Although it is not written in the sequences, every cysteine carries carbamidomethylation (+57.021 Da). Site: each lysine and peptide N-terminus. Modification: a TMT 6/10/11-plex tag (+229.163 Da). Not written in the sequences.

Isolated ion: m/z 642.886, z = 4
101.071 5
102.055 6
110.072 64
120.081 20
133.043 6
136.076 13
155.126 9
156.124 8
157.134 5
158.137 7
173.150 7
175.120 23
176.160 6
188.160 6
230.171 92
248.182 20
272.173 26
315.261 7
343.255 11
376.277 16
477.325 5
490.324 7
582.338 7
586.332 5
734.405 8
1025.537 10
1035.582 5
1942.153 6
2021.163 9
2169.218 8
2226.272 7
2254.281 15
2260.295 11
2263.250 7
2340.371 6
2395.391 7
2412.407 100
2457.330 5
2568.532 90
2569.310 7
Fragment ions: y1 +K (376.277), y2 +T (477.325), y10 (1942.153), y12 +FH (2226.272), b1 +L (343.255), b2 +F (490.324), a1 (315.261), precursor (2568.532), imm(E) (102.055), imm(H) (110.072), imm(F) (120.081), imm(Y) (136.076), whole tag (230.171)
Match: LFHSLEKEYEKTK
Chance of being right: 0.90
Other possibilities: nothing close
Monoisotopic mass: 2567.5135 Da; Matched intensity: 50%; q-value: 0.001; Organism: Homo sapiens

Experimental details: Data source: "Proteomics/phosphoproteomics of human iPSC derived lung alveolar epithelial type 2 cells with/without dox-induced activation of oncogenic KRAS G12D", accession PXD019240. Sampled organism(s): Homo sapiens. Proteolytic enzyme: trypsin. Measured on Q Exactive HF-X. These are deconvoluted peaks, so an ion of higher charge, the precursor included, can appear at its 1+ m/z.